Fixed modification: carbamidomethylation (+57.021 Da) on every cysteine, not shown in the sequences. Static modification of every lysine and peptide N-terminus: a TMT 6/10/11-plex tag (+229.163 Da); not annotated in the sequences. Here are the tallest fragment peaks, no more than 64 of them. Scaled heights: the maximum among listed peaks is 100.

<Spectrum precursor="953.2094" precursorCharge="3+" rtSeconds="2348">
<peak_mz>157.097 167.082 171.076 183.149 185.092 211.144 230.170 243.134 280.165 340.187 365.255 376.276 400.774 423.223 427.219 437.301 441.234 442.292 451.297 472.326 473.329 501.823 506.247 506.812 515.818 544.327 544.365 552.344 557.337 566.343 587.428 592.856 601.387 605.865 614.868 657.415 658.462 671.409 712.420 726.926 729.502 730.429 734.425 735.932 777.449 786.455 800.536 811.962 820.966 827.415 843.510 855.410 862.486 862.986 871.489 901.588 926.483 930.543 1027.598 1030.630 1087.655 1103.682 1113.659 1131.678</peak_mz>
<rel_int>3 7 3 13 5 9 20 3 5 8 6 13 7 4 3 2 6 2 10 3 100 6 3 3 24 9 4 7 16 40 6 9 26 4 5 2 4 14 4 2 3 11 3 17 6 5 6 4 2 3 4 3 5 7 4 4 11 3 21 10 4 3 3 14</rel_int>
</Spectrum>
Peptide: KAAATETPIETSTAPSLEGAPK, probability 99%
Mass error: +0.4 ppm
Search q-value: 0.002
Protein match: Nascent polypeptide-associated complex subunit alpha, muscle-specific form (Naca, P70670)
Organism: Mus musculus
Precursor neutral mass: 2856.606 Da
Labelled peaks:
internal PS-CO 157.097
internal PS-H2O 167.082
internal PI-CO 183.149
internal PS 185.092
internal PI 211.144
whole tag 230.170
internal IE 243.134
internal PIE 340.187
b3^2 365.255
y1 376.276
b4^2 400.774
internal PSLE 427.219
internal ETPI 441.234
b5-H2O^2 442.292
b5^2 451.297
y2 473.329
b6-H2O^2 506.812
b6^2 515.818
y3 544.365
b7-H2O^2 557.337
b7^2 566.343
b1 587.428
y4 601.387
b8-H2O^2 605.865
b8^2 614.868
b2 658.462
b9^2 671.409
y5-H2O 712.420
b10-H2O^2 726.926
b3 729.502
y5 730.429
b10^2 735.932
b11-H2O^2 777.449
b11^2 786.455
b4 800.536
b12-H2O^2 820.966
y6 843.510
b13-H2O^2 871.489
b5 901.588
y7 930.543
y8 1027.598
b6 1030.630
a7 1103.682
b7-H2O 1113.659
b7 1131.678

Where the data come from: Sample source (organism): Mus musculus. Conditions of this sample: strain: C57BL/6 background; material: tibialis anterior muscle; health: mixed: healthy and Duchenne muscular dystrophy models; multiplexed genotypes: wild type, mdx, mdx52 (3 mice each); fraction: IEF fraction 71. The peptides come from proteins digested with trypsin. Instrument used: Q Exactive. Fragmentation used: HCD.